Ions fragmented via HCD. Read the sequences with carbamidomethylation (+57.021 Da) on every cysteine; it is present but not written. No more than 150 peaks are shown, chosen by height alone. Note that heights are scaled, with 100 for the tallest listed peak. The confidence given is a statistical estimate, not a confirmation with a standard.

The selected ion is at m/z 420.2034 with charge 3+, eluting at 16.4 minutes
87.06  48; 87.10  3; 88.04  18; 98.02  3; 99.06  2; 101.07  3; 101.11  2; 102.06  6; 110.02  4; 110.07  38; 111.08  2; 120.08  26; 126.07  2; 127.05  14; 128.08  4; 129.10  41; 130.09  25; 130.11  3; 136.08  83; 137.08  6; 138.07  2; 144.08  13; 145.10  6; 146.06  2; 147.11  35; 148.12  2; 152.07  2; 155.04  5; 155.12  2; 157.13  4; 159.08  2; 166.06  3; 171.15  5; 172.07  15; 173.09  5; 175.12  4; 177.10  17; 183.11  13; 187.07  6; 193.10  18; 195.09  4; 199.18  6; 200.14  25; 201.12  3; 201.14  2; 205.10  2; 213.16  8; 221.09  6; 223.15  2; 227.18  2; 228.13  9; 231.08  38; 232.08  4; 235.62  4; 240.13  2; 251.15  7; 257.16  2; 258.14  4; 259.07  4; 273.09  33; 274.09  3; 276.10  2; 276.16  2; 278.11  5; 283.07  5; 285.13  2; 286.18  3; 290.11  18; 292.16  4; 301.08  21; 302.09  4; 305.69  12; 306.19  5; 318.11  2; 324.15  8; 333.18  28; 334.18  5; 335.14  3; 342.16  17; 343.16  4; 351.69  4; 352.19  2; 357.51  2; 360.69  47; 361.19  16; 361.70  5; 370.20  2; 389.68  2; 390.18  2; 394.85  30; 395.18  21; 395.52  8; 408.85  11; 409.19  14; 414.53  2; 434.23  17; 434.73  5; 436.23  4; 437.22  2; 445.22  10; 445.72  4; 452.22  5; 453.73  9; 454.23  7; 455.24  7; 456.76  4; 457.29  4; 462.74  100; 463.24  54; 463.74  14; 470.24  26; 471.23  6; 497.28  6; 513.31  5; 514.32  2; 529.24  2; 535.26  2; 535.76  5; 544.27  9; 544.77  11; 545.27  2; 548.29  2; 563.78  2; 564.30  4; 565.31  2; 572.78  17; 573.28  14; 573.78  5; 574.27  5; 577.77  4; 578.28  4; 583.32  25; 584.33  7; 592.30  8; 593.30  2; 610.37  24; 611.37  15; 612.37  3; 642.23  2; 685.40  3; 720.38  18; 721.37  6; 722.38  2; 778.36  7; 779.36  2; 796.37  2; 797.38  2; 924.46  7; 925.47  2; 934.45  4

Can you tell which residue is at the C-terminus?
That is lysine (K).

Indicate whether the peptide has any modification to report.
No, none to report.

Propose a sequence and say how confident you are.
NGYGFHLHGEK
Confidence: very high

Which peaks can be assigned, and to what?
y8++	462.74
Y immonium	136.08
y8++ 13C	463.24
a1	87.06
y6++	360.69
y1-H2O	129.10
H immonium	110.07
y1	147.11
y3	333.18
F immonium	120.08
y4	470.24
y1-NH3	130.09
y5	583.32
GY-CO internal	193.10
y6	720.38
y10++	572.78
y7++	434.23
GF-CO internal	177.10
GFH internal	342.16
y6++ 13C	361.19
b2	172.07
y10++ 13C	573.28
y8++ 13C2	463.74
a2	144.08
y9++ 13C	544.77
y9++	544.27
y8-H2O++	453.73
HL internal	251.15
GFHL internal	455.24
y8	924.46
y5 13C	584.33
y8-H2O++ 13C	454.23
GY internal	221.09
Y immonium 13C	137.08
GE internal	187.07
E immonium	102.06
b2-NH3	155.04
y7++ 13C	434.73
y6++ 13C2	361.70
y3 13C	334.18
y10++ 13C2	573.78
y9-NH3++	535.76
y4-H2O	452.22
GYG internal	278.11
y2-H2O	258.14
y5++	292.16
y6-H2O++	351.69
y4++	235.62
HG internal	195.09
y1-H2O 13C	130.11
b3	335.14
y2	276.16
y9-H2O++	535.26
GF internal	205.10
HL-CO internal	223.15
y9++ 13C2	545.27
parent-NH3+++	414.53
y8 13C	925.47
y5-H2O	565.31
b3-NH3	318.11
y10-H2O++	563.78
K immonium	101.11
y6-H2O++ 13C	352.19
y1 13C	148.12
FH internal	285.13
GE-CO internal	159.08
H immonium 13C	111.08

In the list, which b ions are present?
b2 and b3.